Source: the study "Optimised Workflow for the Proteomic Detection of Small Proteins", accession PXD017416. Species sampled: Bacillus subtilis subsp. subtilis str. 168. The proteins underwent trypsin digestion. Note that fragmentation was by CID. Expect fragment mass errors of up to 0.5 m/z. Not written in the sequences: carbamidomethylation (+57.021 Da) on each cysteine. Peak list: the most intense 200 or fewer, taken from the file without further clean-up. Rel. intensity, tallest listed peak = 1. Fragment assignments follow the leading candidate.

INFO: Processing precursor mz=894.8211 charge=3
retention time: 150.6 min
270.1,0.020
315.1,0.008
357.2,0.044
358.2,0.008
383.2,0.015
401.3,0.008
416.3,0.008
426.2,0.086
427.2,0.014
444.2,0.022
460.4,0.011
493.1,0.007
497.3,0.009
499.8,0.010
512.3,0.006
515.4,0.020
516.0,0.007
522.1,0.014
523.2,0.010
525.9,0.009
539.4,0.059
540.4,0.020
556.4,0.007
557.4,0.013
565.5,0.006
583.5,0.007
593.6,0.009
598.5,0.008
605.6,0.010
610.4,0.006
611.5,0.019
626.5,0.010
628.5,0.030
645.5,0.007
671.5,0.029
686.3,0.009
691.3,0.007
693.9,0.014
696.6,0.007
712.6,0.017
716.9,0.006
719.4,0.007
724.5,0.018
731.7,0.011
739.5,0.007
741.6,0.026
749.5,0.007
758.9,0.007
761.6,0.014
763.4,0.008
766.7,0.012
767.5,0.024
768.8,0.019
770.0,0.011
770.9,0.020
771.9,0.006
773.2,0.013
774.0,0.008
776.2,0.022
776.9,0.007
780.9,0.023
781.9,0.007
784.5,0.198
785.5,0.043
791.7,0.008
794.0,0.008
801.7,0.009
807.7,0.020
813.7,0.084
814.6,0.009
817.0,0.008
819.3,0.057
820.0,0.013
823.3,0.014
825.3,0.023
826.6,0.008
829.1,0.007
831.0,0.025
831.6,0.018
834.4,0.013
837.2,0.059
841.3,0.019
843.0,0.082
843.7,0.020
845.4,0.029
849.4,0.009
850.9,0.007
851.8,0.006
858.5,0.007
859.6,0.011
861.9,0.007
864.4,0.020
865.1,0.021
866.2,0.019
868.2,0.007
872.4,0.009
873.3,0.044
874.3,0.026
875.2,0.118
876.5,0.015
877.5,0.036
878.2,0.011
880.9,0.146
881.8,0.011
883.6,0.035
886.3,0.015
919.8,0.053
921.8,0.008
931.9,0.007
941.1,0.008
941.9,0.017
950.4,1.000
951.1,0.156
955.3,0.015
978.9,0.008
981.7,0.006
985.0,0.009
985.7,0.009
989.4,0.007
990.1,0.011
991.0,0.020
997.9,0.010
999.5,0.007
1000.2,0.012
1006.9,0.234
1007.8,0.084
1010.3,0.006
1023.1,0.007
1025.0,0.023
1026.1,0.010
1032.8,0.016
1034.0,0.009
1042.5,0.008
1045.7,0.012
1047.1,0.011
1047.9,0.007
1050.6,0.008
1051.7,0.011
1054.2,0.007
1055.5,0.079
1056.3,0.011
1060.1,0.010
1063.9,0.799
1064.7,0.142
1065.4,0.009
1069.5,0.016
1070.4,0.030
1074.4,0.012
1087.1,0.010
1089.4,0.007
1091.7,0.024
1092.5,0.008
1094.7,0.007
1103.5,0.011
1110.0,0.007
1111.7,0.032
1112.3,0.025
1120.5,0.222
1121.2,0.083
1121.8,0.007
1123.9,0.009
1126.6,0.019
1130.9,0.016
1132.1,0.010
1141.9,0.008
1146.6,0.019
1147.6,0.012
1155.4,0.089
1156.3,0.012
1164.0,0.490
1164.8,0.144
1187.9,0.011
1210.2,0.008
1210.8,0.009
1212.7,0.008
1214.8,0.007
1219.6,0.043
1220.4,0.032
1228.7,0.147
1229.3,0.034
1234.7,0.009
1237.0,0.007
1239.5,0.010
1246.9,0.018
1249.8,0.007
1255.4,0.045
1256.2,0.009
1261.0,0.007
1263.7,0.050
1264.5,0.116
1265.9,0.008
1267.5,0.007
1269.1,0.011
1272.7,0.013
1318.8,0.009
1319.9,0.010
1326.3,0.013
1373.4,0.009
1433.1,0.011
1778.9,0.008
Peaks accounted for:
* 919.8 = y8
* 950.4 = y16++
* 1006.9 = y17++ +L
* 1164.0 = y20++ +SLN
* 776.2 = y20+++
* 1228.7 = y21++ +E
* 819.3 = y21+++
* 1263.7 = y22++ +A
* 843.0 = y22+++
* 357.2 = b3 +[+43.0058]-LAE
* 784.5 = b7
* 767.5 = b7-NH3
* 426.2 = b4-H2O or y4-H2O
* 1063.9 = y18++ or b18++
* 1120.5 = y19++ or b19++
* 358.2 = b3 isotope
* 785.5 = b7 isotope
Possible peptides:
- [+43.0058]-LAESLNLPLEQIMHMPQHILLAK | probable
PTMs: carbamylation on the N-terminus; Molecular formula: C120H200N32O33S2; Theoretical neutral mass: 2681.4397 Da; Mass error: +0.7 ppm; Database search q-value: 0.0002; Precursor neutral mass: 2681.441 Da; Order taken from the database: S4-N6, P8-M15, P16-K23